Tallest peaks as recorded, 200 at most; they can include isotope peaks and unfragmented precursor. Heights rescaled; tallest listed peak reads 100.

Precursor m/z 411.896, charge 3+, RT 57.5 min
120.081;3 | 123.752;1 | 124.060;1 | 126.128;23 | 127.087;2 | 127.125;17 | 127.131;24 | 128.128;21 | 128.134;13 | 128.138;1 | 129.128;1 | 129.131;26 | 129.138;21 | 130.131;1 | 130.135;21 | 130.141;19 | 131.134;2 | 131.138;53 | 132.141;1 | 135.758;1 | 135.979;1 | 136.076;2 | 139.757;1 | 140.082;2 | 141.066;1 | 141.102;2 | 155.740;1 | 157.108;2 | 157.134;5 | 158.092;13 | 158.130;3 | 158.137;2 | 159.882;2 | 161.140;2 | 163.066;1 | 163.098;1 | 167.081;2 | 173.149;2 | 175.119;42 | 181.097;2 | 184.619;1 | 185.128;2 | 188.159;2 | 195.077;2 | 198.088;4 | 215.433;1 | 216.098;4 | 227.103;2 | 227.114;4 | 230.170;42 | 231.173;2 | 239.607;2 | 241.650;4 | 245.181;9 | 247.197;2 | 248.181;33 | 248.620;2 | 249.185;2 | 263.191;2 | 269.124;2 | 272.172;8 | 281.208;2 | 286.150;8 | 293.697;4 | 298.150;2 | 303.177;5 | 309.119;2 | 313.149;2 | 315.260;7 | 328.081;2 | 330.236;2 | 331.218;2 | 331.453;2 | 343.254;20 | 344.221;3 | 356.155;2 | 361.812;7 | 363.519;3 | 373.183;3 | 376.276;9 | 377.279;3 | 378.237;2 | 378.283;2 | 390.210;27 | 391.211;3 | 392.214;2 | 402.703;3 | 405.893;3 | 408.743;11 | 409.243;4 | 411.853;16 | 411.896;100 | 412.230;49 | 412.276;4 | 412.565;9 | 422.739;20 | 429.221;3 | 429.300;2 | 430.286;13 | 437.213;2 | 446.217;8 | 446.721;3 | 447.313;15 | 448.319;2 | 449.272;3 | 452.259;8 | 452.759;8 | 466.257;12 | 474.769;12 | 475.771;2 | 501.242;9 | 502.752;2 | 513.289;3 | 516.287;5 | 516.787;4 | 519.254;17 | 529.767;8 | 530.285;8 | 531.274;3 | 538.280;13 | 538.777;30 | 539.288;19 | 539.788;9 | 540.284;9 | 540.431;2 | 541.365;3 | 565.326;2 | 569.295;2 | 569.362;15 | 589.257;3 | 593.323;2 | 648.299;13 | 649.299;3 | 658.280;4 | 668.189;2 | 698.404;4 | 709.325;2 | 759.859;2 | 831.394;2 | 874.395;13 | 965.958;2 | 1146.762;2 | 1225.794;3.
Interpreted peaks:
* 411.90 = prec+++
* 131.14 = reporter ion
* 412.23 = prec+++ M+1
* 175.12 = y1
* 230.17 = tag ion
* 390.21 = y3
* 129.13 = reporter ion
* 127.13 = reporter ion
* 126.13 = reporter ion
* 130.14 = reporter ion
* 129.14 = reporter ion
* 128.13 = reporter ion
* 422.74 = b5++
* 343.25 = b1
* 130.14 = reporter ion
* 127.13 = reporter ion
* 519.25 = y4
* 569.36 = b3-NH3
* 648.30 = y5
* 874.40 = y7-NH3
* 158.09 = y1-NH3
* 430.29 = b2
* 128.13 = reporter ion
* 466.26 = b6++
* 501.24 = y4-H2O
* 412.57 = prec+++ M+2
* 530.29 = b7++
* 446.22 = y7++
* 286.15 = y2-NH3
* 315.26 = a1
* 303.18 = y2
* 293.70 = b3++
* 698.40 = b4-NH3
* 198.09 = internal-SQ-H2O
* 216.10 = internal-SQ
* 391.21 = y3 M+1
* 373.18 = y3-NH3
* 446.72 = y7++ M+1
* 649.30 = y5 M+1
* 405.89 = prec-H2O+++
* 402.70 = y6++
* 437.21 = y7-H2O++
* 157.11 = y1-H2O
* 231.17 = tag ion M+1
* 131.13 = reporter ion
* 129.13 = reporter ion
* 128.14 = reporter ion
* 132.14 = reporter ion M+1
* 130.13 = reporter ion
What it could be:
  [TMT6plex]-ISREESQR - 99%
Molecular formula: C47[13C]4H89N16[15N]O18
Bond coverage: 7 of 7
Source protein: Growth factor receptor-bound protein 7 (GRB7, Q14451)
Protein positions: 436-443
Protein's organism: Homo sapiens
Neutral mass: 1232.666 Da

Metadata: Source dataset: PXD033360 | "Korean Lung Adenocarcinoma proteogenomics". The sample was sourced from Homo sapiens. The sample: material: lung tissue; clinical group: never-smoker lung adenocarcinoma without EGFR or ALK alteration; extract: tryptic peptides, high-pH reversed-phase fraction, global proteome; fraction: 2. enzyme=trypsin. Spectra were acquired by HCD fragmentation; the instrument was Q Exactive.